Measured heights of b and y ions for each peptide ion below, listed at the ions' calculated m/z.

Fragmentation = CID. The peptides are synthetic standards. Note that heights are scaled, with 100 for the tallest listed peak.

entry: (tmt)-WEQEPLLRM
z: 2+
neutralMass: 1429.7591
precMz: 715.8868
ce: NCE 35
#m/z Relative label
1125.614 13 b7
1015.524 24 y8
1012.530 24 b6
899.446 4 b5
886.482 30 y7
802.393 100 b4
758.423 7 y6
673.351 22 b3
641.361 65 b8²⁺
629.380 91 y5
545.292 33 b2
419.243 4 y3
416.250 13 b1
315.194 6 y5²⁺
306.159 4 y2
END

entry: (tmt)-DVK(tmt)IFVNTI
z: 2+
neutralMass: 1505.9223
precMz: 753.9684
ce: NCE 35
#m/z Relative label
1274.787 4 b7
1162.740 19 y8
1160.744 19 b6
1063.671 12 y7
1061.676 18 b5
914.608 17 b4
801.523 14 b3
688.421 55 b8²⁺
637.897 100 b7²⁺
581.873 78 y8²⁺
580.876 68 b6²⁺
532.339 83 y7²⁺
531.342 58 b5²⁺
457.807 45 b4²⁺
444.266 25 b2
347.193 1 y3
345.197 23 b1
END

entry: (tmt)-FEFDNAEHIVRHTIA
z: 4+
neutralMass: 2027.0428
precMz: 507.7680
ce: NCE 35
#m/z Relative label
882.419 7 b5
768.377 26 b4
761.892 11 y13²⁺
688.357 67 y12²⁺
653.350 37 b3
647.006 30 b14³⁺
630.844 93 y11²⁺
610.283 100 b8²⁺
609.311 56 b13³⁺
597.347 26 y5
575.628 15 b12³⁺
573.823 52 y10²⁺
538.304 41 y9²⁺
529.942 19 b11³⁺
473.783 81 y8²⁺
459.241 15 y12³⁺
441.246 7 y4
420.898 37 y11³⁺
382.884 7 y10³⁺
377.239 30 b1
304.187 7 y3
END

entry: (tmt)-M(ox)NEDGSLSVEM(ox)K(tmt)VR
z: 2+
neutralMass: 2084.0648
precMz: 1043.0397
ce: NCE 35
#m/z Relative label
1350.761 100 y10
1307.599 9 b10
992.456 9 b7
955.984 9 b13²⁺
778.481 18 y4
735.318 82 b4
675.884 27 y10²⁺
END